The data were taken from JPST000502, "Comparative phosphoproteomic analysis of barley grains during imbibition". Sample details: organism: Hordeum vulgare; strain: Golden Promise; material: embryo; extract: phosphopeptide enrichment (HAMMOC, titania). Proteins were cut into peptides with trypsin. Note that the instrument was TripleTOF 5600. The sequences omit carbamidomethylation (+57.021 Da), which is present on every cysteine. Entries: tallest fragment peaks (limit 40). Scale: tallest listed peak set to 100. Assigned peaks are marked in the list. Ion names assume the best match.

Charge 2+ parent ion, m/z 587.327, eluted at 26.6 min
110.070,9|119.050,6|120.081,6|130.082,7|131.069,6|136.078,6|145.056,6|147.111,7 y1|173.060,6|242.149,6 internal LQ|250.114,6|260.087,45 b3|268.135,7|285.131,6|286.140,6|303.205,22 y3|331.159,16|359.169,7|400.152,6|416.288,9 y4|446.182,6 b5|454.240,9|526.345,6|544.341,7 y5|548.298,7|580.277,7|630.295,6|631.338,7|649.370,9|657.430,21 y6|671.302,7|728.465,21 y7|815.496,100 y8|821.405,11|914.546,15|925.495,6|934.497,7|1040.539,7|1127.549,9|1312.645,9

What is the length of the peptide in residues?
Its length is 12 residues.

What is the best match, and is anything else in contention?
SGDVSALQIGVK
Reliability: 99%

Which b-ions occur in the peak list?
b3 and b5.

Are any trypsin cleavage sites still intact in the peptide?
Missed cleavages: none.